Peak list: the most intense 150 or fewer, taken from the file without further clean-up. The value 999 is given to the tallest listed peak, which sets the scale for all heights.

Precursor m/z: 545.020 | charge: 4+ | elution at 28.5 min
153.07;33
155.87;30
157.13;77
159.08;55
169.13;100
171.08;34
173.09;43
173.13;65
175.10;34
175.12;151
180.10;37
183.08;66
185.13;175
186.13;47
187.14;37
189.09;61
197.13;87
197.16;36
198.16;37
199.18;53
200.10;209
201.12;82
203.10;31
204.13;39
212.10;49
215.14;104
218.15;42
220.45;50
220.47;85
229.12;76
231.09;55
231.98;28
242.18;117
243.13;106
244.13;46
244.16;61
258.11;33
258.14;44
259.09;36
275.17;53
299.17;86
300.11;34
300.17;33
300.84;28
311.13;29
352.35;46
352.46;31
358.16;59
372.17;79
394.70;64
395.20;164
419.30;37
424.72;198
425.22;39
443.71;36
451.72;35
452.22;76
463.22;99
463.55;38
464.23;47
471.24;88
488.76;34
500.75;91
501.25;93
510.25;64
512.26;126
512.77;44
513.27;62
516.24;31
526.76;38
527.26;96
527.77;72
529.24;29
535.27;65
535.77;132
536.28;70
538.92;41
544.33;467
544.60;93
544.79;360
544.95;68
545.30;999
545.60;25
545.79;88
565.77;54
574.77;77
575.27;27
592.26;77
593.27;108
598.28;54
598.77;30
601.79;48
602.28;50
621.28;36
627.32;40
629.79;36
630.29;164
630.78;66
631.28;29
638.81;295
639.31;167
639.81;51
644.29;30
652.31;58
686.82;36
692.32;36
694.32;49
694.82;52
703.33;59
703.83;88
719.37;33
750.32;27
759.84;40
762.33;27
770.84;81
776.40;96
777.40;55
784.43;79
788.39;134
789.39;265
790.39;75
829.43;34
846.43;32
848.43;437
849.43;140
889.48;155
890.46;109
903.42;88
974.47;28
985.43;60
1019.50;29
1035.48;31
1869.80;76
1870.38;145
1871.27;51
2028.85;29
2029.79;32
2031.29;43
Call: LEEVLSTEGAEENGNSDKKK (confidence 90%)
Modifications: none | Formula: C89H149N25O38 | Bond coverage: 8 of 19 | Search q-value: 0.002 | Residues the ladder does not order: L1-E2, L5-T7, G9-A10, N13-K20
Identified fragments:
* 215.14 = a2
* 243.13 = b2
* 372.17 = b3
* 471.24 = b4
* 501.25 = y9-H2O 2+
* 510.25 = y9 2+
* 565.77 = y10-H2O 2+
* 574.77 = y10 2+
* 575.27 = y10 2+ 13C
* 601.79 = y11-NH3 2+
* 629.79 = y12-H2O 2+
* 630.29 = y12-NH3 2+
* 630.78 = y12-NH3 2+ 13C
* 631.28 = y12-NH3 2+ 13C2
* 638.81 = y12 2+
* 639.31 = y12 2+ 13C
* 639.81 = y12 2+ 13C2
* 694.32 = y13-H2O 2+
* 694.82 = y13-NH3 2+
* 703.33 = y13 2+
* 703.83 = y13 2+ 13C
* 890.46 = y8
* 903.42 = y17 2+
* 1019.50 = y9

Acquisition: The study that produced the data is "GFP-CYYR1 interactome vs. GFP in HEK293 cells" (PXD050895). Taxon: Homo sapiens. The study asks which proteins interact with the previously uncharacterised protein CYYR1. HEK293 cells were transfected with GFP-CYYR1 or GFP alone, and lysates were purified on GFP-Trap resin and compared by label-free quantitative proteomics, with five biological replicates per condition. Recorded for this sample: strain: HEK293; material: cell lysate; extract: GFP-Trap affinity pull-down. Protease: trypsin. MS instrument: Q Exactive HF-X | fragmentation: HCD.